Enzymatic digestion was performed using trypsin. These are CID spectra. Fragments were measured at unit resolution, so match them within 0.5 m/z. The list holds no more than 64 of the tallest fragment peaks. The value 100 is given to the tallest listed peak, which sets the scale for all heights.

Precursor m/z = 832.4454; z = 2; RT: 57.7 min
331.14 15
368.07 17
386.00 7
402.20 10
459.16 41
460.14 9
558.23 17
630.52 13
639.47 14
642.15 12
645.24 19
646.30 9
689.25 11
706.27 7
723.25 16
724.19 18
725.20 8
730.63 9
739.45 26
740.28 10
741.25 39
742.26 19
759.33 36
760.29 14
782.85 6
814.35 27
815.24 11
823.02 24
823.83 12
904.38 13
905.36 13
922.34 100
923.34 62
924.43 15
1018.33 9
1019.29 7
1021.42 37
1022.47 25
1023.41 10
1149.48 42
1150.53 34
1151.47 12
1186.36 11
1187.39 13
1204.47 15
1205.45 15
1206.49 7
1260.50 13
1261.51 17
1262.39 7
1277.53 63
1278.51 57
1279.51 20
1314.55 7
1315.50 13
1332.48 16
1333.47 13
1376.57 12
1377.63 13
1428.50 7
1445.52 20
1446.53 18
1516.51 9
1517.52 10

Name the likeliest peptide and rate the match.
TMVQGKNYGPQITVK
Probability: 0.90
Lower-ranked matches: GQTVQQVYNSVGALAK as its M+1 isotope (0.05)
The evidence is split between these peptides.

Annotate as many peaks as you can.
922.34 (b8) | 923.34 (b8 isotope) | 741.25 (b7-H2O) | 759.33 (b7) | 645.24 (b6) | 1204.47 (b11) | 760.29 (b7 isotope) | 904.38 (b8-H2O) | 1187.39 (b11-NH3) | 460.14 (b4 or y4) | 646.30 (b6 isotope) | 1314.55 (y12-H2O)

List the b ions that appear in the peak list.
b6, b7, b8 and b11.

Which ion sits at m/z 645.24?
The ion at m/z 645.24 is b6, corresponding to the first 6 residues (TMVQGK), charge 1+.